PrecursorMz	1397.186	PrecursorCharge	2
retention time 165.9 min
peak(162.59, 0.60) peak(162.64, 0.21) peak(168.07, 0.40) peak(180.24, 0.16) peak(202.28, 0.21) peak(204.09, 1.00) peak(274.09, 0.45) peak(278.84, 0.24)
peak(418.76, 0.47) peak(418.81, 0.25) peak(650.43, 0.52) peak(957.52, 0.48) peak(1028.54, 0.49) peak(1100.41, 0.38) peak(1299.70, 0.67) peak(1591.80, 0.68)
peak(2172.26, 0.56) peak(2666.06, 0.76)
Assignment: GFEDLANQDVIEYGTLAGSSTLAFFK (prob. 0.60)
Peaks accounted for: 957.52 is y9, 1028.54 is y10, 1299.70 is y13, 1591.80 is y15

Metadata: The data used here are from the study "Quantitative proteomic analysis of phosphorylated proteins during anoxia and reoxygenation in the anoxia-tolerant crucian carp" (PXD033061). Sample species: Carassius carassius. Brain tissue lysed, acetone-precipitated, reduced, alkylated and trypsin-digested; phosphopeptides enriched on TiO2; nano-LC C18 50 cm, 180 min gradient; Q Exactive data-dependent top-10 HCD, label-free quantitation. Conditions of this sample: material: brain; extract: phosphopeptides (TiO2 enrichment). Digestion was done with trypsin. Acquisition was done on Q Exactive.